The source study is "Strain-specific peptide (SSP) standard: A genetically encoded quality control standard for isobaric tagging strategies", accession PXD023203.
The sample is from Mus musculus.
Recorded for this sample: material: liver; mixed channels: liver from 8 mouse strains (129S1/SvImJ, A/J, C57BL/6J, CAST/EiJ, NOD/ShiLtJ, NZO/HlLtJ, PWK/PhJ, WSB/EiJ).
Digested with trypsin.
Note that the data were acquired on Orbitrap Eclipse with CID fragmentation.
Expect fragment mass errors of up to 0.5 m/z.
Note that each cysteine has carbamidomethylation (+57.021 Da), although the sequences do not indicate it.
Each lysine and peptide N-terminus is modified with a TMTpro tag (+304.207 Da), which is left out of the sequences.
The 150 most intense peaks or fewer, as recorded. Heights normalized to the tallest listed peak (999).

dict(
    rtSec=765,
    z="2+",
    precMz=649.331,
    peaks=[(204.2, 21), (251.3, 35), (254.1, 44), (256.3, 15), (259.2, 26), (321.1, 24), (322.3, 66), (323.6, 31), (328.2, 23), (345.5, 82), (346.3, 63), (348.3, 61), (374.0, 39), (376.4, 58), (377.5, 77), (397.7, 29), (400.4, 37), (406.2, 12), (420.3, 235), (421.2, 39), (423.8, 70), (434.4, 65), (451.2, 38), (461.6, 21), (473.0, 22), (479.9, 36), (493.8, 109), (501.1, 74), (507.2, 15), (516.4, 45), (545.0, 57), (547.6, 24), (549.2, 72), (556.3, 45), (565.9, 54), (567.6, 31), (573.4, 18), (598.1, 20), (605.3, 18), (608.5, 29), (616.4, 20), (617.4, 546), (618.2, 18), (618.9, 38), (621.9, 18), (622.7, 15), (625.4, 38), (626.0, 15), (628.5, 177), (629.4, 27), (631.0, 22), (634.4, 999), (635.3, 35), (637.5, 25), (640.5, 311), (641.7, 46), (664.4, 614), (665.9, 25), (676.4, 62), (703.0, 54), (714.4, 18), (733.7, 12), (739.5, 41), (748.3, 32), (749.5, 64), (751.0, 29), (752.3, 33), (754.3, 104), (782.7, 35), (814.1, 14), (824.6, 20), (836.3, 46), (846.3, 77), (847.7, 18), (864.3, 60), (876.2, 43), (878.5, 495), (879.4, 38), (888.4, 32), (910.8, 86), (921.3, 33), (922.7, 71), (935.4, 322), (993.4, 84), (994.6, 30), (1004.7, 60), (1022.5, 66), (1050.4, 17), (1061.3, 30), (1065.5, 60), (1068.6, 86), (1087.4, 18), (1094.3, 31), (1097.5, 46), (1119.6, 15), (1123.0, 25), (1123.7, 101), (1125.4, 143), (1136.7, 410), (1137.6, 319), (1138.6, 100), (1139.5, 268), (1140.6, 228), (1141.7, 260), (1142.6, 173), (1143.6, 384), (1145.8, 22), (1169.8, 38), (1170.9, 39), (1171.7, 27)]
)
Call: DEDSLASTR (prob. 99%)
Monoisotopic mass: 1296.6482 Da
Explained intensity: 40%
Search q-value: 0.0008
Protein match: tRNA methyltransferase 10 homolog C (Trmt10c, Q3UFY8)
Position in protein: 82-90
Observed mass: 1296.647 Da
Stretches of unproven order: S4-A6
Assignments:
* 634.4 = y6
* 664.4 = b3
* 617.4 = y6-NH3
* 878.5 = y8
* 935.4 = b6
* 640.5 = precursor-H2O^2+
* 420.3 = b1
* 1123.7 = b8
* 549.2 = b2
* 1022.5 = b7
* 421.2 = b1 isotope
* 879.4 = y8 isotope
* 635.3 = y6 isotope
* 259.2 = y2-NH3
* 616.4 = y6-H2O